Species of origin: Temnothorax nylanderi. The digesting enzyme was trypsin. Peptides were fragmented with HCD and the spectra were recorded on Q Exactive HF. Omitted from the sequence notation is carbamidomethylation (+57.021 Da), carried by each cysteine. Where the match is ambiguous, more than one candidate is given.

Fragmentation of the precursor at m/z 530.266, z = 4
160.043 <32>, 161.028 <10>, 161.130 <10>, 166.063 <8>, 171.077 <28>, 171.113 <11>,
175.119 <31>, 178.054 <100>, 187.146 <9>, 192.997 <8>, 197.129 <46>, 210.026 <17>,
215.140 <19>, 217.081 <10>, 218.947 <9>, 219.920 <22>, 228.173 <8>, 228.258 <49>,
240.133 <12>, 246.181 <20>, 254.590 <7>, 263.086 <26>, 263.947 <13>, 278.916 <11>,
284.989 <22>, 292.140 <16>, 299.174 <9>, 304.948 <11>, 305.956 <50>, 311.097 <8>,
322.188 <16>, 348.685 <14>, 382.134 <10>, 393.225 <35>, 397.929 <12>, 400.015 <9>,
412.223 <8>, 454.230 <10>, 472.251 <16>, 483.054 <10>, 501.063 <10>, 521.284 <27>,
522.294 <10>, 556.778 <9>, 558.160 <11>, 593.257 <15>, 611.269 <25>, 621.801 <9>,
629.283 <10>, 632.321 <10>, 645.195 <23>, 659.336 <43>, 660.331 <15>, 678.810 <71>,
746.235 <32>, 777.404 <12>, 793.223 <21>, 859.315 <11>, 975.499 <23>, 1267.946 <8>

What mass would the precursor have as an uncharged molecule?
2117.035 Da, from (m/z − 1.00728) × 4.

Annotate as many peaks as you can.
- 175.119: y1
- 322.188: y2
- 382.134: HED internal
- 393.225: y3
- 472.251: b4
- 521.284: y4
- 556.778: b9(2+)
- 632.321: y5-17
- 678.810: b11(2+)
- 975.499: b8

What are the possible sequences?
1) IRSDFDQLHEDIQQAFR, 99%

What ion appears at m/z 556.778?
The peak at m/z 556.778 comes from b9(2+), that is, the first 9 residues (IRSDFDQLH), charge 2+.

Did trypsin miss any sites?
After R2; 1 in total.